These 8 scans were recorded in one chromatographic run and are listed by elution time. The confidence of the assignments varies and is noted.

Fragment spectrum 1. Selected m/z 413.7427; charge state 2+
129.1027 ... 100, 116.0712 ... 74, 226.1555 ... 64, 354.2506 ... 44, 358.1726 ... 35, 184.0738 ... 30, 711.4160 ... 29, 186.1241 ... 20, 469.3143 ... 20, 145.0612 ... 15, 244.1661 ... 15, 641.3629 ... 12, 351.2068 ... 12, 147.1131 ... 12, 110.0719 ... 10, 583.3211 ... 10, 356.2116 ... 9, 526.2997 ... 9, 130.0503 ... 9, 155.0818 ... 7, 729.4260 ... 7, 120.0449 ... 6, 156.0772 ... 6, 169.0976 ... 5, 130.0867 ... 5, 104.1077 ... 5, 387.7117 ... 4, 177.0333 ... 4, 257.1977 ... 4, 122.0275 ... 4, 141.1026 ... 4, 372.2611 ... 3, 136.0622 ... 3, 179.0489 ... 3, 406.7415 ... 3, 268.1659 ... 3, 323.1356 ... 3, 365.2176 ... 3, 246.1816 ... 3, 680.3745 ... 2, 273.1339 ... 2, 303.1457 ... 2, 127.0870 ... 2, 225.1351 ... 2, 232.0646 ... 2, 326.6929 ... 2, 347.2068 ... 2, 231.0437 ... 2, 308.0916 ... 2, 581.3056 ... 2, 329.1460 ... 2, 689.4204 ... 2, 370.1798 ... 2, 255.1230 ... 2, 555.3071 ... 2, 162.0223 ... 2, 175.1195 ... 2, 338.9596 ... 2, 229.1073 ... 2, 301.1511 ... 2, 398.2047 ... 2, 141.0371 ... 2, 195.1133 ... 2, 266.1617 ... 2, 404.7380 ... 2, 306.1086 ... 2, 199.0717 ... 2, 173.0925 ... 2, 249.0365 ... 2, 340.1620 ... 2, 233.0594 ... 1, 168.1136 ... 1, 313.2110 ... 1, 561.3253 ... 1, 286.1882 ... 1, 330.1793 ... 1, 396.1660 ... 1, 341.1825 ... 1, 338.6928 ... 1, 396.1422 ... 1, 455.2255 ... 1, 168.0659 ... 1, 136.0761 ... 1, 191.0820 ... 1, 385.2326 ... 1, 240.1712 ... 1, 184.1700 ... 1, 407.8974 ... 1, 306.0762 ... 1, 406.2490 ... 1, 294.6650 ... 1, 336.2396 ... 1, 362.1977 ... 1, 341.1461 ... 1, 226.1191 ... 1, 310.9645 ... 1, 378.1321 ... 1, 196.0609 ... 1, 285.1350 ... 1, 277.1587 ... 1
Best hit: GKGDPKKP, probability 0.95
Chemical formula: C36H63N11O11; Source protein: High mobility group protein B1 (Hmgb1, P63158)
Marked peaks:
mz,ion
116.07,y1
168.11,b2-H2O
169.10,b2-NH3
186.12,b2
225.14,b3-H2O
226.12,b3-NH3
226.16,y2-H2O
244.17,y2
301.15,internal KGD
330.18,a4
340.16,b4-H2O
341.15,b4-NH3
341.18,internal DPK
347.21,b7-H2O 2+
354.25,y3-H2O
356.21,b7 2+
358.17,b4
372.26,y3
385.23,y7 2+
398.20,internal KGDP
404.74,precursor-H2O 2+
455.23,b5
469.31,y4
583.32,b6
641.36,y6
711.42,b7

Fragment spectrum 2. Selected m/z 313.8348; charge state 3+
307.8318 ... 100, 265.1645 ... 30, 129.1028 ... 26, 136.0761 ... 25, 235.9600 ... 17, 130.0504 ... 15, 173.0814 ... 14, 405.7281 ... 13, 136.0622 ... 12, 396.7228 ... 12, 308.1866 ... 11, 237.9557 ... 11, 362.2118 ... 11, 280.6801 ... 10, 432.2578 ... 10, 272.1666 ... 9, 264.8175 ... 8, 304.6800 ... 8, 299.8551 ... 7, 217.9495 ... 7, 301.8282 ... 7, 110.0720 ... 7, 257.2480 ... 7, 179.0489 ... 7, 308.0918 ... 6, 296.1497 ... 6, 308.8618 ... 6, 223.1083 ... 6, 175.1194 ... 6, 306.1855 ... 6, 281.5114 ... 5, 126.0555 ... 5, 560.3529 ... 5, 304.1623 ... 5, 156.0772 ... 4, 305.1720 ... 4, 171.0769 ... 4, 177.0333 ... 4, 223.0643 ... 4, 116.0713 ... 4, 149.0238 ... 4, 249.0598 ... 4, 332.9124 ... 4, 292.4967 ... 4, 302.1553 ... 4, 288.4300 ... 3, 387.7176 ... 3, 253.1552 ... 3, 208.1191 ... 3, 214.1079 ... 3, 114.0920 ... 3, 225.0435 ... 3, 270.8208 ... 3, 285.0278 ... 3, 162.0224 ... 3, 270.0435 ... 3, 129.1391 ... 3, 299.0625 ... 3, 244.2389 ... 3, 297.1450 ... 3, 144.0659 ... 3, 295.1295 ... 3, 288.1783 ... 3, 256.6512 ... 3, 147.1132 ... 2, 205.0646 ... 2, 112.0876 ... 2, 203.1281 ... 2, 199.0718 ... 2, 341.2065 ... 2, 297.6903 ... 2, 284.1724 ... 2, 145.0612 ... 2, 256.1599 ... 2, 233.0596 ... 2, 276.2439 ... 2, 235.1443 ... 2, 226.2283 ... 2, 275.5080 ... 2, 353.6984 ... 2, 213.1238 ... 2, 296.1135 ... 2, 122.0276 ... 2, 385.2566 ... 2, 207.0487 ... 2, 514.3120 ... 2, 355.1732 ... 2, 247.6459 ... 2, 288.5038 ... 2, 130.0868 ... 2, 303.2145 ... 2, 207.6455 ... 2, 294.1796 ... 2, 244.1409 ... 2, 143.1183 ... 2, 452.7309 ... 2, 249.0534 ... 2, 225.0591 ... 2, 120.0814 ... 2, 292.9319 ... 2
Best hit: not identified

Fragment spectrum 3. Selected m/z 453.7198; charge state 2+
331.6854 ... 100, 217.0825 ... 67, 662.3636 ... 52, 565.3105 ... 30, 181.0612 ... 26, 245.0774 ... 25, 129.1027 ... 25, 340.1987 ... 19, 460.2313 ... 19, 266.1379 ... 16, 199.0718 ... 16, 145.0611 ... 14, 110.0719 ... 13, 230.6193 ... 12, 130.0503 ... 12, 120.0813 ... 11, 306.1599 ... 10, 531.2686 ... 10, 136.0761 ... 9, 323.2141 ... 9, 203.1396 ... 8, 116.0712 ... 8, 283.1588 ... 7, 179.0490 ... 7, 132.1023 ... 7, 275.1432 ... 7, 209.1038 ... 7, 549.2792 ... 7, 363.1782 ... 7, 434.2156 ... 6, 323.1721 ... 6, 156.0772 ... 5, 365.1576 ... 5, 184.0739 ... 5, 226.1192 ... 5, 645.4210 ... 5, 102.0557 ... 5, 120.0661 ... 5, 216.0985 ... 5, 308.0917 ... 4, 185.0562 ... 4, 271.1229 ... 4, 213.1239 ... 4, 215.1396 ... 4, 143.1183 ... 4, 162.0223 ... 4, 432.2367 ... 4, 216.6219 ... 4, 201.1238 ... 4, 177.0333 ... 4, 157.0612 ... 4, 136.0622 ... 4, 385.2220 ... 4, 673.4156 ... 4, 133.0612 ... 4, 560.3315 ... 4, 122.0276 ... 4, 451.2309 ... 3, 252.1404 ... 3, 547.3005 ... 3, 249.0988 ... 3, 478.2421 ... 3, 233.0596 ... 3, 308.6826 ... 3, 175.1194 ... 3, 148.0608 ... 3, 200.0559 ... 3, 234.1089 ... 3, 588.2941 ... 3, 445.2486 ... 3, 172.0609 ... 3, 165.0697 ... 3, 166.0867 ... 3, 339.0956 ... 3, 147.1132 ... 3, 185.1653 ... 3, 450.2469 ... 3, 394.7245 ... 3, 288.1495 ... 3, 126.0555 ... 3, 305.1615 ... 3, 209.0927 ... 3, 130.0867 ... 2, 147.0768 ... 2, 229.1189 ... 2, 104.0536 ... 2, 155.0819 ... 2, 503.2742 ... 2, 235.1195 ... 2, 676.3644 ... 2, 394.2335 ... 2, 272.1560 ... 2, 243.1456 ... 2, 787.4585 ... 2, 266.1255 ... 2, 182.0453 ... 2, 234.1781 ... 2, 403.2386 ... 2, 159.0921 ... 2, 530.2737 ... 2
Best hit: DEPPQHAL, probability 0.90
Chemical formula: C39H59N11O14; Source protein: Phosphatidylethanolamine-binding protein 1 (Pebp1, P70296)
Marked peaks:
mz,ion
102.06,imm E
110.07,imm H
132.10,y1
203.14,y2
209.10,internal HA
217.08,a2
226.12,y4-NH3 2+
245.08,b2
266.13,internal QH
283.16,y5 2+
323.17,y6-NH3 2+
331.69,y6 2+
340.20,y3
363.18,internal PQH
434.22,internal PQHA
450.25,y4-H2O
451.23,y4-NH3
460.23,internal PPQH
531.27,internal PPQHA
565.31,y5
662.36,y6

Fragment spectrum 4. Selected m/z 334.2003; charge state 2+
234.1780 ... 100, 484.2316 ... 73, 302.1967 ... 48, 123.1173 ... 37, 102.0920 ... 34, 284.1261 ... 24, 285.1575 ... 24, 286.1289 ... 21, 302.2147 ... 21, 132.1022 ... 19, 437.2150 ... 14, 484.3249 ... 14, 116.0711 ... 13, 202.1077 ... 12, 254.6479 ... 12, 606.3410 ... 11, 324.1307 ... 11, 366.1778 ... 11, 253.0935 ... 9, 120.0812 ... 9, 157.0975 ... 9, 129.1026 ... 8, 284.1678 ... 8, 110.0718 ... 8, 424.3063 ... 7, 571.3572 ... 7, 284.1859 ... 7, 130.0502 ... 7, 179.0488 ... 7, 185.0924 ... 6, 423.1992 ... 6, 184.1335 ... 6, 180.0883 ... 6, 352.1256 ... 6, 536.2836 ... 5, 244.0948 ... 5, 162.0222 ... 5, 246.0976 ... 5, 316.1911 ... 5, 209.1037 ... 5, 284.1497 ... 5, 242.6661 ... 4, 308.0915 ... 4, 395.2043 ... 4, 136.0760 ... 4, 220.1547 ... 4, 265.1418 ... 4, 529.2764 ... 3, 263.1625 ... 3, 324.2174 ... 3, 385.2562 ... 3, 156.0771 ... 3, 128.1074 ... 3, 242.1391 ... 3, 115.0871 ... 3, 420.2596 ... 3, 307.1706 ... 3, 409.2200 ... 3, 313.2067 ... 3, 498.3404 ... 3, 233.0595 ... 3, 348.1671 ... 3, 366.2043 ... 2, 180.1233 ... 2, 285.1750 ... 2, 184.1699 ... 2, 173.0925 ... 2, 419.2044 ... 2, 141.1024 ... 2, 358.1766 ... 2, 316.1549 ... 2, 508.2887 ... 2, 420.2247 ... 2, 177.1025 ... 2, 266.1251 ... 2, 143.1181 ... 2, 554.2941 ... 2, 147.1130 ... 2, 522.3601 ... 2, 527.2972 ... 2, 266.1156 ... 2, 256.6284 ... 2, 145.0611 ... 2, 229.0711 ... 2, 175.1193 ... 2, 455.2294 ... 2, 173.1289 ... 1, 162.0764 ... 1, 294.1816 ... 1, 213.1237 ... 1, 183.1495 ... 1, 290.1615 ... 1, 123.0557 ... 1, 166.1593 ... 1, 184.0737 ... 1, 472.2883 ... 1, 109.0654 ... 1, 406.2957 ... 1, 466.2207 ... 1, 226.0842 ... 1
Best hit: no reliable match

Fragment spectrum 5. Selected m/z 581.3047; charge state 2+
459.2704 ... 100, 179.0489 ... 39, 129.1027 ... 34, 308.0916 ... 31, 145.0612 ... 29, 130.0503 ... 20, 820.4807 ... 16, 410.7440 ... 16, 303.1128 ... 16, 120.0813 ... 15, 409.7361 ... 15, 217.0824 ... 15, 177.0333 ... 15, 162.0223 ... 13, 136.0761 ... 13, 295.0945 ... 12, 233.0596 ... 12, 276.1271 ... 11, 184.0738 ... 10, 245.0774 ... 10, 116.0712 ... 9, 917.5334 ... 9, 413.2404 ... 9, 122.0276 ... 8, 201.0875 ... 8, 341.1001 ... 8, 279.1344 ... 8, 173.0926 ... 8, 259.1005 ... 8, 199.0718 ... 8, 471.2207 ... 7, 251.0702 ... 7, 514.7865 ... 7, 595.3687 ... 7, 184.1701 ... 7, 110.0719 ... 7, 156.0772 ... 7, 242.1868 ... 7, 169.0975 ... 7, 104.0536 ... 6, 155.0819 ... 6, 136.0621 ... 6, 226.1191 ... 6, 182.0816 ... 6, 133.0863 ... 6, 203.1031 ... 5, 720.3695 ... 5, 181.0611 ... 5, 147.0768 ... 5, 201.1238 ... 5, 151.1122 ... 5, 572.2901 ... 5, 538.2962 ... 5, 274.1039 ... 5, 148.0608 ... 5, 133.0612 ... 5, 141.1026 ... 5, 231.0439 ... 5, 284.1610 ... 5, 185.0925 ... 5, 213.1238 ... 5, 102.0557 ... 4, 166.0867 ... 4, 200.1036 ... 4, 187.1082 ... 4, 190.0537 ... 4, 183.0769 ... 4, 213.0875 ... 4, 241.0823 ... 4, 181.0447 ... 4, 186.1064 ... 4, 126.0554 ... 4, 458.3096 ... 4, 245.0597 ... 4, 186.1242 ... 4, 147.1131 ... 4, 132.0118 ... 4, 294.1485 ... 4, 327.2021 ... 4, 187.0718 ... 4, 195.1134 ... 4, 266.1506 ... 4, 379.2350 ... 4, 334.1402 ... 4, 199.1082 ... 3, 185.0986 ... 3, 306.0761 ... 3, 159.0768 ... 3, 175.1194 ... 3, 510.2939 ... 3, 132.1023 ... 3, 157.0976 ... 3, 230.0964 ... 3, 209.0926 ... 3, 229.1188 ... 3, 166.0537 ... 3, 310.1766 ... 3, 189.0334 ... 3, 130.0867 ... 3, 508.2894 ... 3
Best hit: DEPPQHALRV, probability 0.65
Marked peaks:
mz,ion
102.06,imm E
110.07,imm H
217.08,a2
245.08,b2
410.74,y7 2+
458.31,y4
459.27,y8 2+
514.79,y9-H2O 2+
595.37,y5
820.48,y7
917.53,y8

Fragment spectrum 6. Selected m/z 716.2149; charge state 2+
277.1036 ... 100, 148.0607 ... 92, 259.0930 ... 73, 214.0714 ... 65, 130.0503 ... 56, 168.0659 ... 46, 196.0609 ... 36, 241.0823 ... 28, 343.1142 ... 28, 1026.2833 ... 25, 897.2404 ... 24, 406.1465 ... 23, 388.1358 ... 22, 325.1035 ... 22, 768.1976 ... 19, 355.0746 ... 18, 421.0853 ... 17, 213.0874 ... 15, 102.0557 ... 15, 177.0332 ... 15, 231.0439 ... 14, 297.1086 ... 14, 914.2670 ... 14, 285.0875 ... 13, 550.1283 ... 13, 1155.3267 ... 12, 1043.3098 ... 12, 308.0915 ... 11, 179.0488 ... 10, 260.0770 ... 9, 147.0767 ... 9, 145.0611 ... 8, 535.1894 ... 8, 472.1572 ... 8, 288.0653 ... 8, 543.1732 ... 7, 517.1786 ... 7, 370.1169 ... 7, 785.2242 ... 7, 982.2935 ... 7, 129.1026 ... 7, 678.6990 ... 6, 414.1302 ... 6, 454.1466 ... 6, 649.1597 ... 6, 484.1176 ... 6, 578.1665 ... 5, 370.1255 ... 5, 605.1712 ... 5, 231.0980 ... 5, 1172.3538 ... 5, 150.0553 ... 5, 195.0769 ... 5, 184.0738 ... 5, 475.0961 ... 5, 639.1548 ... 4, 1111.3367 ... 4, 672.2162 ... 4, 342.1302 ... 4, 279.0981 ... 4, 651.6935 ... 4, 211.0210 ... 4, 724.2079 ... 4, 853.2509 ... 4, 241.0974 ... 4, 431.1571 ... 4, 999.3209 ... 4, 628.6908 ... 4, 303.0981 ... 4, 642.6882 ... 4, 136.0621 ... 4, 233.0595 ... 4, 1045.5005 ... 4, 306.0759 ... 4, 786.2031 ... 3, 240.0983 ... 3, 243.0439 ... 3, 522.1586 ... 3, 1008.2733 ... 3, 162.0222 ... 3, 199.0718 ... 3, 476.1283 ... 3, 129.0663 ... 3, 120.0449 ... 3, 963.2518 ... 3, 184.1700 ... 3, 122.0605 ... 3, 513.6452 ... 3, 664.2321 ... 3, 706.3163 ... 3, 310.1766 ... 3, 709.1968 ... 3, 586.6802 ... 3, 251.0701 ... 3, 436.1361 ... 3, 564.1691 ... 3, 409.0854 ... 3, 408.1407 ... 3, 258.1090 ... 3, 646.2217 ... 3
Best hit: unassigned

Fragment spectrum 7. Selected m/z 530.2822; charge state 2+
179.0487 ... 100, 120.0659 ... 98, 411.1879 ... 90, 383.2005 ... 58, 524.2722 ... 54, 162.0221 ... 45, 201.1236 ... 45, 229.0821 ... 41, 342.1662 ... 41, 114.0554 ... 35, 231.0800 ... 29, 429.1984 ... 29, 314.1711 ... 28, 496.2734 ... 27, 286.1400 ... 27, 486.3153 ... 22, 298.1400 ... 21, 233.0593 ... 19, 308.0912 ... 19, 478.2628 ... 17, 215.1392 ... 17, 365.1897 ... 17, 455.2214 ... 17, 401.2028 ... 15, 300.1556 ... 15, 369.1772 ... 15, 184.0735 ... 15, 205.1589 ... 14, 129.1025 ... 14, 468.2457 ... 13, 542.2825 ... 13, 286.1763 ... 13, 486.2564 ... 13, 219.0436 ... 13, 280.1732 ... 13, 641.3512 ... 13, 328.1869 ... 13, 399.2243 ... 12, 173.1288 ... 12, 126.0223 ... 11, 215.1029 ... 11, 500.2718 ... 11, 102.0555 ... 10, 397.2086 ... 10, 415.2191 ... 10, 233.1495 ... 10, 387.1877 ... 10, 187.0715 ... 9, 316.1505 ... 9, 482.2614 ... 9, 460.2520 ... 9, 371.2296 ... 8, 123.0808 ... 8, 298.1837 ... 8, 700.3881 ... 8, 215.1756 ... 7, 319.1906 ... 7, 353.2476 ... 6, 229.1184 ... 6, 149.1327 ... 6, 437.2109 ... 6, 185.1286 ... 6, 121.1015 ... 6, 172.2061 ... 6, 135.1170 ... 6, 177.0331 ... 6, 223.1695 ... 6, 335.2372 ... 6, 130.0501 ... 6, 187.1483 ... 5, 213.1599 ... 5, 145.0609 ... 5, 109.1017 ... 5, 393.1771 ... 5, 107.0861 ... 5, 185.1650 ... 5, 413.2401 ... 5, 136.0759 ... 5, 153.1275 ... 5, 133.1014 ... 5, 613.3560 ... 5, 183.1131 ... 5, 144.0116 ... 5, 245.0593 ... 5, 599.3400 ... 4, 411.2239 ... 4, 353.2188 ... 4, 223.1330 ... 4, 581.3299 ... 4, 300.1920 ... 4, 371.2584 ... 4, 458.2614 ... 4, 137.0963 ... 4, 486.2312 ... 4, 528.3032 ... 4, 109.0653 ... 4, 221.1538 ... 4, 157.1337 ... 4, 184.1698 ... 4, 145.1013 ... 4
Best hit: (+42.01)-ADLSLVDALT, probability 0.99
Chemical formula: C46H78N10O18; Source protein: Microtubule-associated protein 4 (Map4, P27546)
Marked peaks:
mz,ion
102.06,y1-H2O
114.06,b1
120.07,y1
215.14,y2-H2O
229.08,b2
233.15,y2
286.14,internal VDA
286.18,y3-H2O
298.14,internal DLS-H2O
300.16,internal DAL
300.19,internal SLV
314.17,a3
316.15,internal DLS
328.19,internal LVD
342.17,b3
399.22,internal LVDA
401.20,y4-H2O
411.19,b4-H2O
415.22,internal SLVD
429.20,b4
500.27,y5-H2O
524.27,b5-H2O
542.28,b5
613.36,y6-H2O
641.35,b6
700.39,y7-H2O

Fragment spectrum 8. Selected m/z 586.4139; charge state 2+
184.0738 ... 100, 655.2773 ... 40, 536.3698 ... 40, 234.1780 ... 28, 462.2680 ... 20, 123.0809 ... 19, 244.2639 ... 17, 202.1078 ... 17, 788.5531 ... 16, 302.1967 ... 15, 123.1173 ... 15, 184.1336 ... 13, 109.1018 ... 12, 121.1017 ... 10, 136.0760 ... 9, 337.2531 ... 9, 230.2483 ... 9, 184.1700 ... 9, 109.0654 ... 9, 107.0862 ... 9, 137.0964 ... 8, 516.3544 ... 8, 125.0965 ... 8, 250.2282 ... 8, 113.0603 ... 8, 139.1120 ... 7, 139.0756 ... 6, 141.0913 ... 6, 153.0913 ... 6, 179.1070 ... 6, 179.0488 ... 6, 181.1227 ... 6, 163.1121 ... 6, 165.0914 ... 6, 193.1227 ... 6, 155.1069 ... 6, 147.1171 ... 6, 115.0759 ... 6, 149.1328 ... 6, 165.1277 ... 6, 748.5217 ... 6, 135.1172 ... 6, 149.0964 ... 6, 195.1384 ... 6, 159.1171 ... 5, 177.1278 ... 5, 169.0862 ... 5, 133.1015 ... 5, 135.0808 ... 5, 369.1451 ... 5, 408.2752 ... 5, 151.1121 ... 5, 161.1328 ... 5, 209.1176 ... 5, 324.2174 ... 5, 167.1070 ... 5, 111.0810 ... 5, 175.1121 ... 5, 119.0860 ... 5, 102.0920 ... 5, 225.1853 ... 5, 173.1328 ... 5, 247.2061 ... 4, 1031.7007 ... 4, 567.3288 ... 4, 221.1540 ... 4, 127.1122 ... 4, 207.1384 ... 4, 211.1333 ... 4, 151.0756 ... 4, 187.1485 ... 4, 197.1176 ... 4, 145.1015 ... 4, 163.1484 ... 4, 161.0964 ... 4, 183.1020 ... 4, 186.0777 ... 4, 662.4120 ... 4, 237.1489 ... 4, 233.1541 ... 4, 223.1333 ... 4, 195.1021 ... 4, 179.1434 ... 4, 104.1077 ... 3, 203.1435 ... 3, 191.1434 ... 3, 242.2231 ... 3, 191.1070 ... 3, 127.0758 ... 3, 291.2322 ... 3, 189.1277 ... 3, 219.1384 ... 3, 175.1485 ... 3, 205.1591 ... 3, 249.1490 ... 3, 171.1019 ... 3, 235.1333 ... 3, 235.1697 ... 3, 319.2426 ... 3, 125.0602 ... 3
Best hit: unassigned

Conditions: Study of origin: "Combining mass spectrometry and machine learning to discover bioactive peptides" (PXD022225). The specimen is from Mus musculus. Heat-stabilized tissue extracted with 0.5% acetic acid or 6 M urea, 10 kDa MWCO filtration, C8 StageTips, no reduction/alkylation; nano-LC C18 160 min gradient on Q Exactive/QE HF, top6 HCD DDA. The sample: material: liver; strain: C57BL/KS; genotype: Lepr db/+; health: lean control; time: age 15 weeks. No digest: the peptides were measured without adding a protease. Method used for fragmentation: HCD.